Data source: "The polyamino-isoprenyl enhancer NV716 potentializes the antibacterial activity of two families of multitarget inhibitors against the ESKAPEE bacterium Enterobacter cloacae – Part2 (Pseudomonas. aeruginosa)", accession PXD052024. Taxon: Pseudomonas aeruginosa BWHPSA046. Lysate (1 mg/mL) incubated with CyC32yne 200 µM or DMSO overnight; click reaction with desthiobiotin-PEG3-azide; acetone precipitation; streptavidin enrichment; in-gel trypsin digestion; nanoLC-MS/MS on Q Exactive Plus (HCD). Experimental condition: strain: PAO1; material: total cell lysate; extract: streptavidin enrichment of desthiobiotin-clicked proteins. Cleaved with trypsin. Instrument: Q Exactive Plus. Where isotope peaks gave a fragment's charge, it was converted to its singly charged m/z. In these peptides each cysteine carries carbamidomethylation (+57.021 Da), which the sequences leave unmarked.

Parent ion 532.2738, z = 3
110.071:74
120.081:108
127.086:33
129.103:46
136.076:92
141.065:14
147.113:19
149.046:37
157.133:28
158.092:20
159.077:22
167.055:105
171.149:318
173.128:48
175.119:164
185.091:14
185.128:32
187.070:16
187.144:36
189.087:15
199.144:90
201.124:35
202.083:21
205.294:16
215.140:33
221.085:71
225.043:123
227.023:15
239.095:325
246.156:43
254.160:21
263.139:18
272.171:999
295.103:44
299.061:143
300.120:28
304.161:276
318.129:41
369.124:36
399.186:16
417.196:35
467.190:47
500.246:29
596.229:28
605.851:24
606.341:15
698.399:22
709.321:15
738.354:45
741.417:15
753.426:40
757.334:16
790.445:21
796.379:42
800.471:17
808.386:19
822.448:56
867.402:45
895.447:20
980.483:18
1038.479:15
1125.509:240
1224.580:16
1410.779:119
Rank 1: VVSTEVIEHVDDPR
Assignment confidence: fairly high
Alternatives: none close
Modifications: none
Theoretical neutral mass: 1593.7999 Da
Precursor error: -0.2 ppm
Share of listed intensity explained: 42%
Order taken from the database: S3-V6, H9-D12
Ion assignments:
110.071:74 <H immonium>
120.081:108 <none>
127.086:33 <none>
129.103:46 <none>
136.076:92 <none>
141.065:14 <none>
147.113:19 <none>
149.046:37 <none>
157.133:28 <none>
158.092:20 <y1-NH3>
159.077:22 <none>
167.055:105 <none>
171.149:318 <a2>
173.128:48 <none>
175.119:164 <y1>
185.091:14 <none>
185.128:32 <none>
187.070:16 <none>
187.144:36 <none>
189.087:15 <none>
199.144:90 <b2>
201.124:35 <none>
202.083:21 <none>
205.294:16 <none>
215.140:33 <none>
221.085:71 <none>
225.043:123 <none>
227.023:15 <none>
239.095:325 <none>
246.156:43 <none>
254.160:21 <y2-H2O>
263.139:18 <none>
272.171:999 <y2>
295.103:44 <none>
299.061:143 <none>
300.120:28 <int STE-H2O>
304.161:276 <none>
318.129:41 <int STE>
369.124:36 <none>
399.186:16 <none>
417.196:35 <int VSTE>
467.190:47 <int HVDD>
500.246:29 <none>
596.229:28 <none>
605.851:24 <none>
606.341:15 <none>
698.399:22 <none>
709.321:15 <none>
738.354:45 <y6>
741.417:15 <none>
753.426:40 <none>
757.334:16 <none>
790.445:21 <none>
796.379:42 <none>
800.471:17 <none>
808.386:19 <none>
822.448:56 <none>
867.402:45 <y7>
895.447:20 <none>
980.483:18 <y8>
1038.479:15 <none>
1125.509:240 <none>
1224.580:16 <none>
1410.779:119 <none>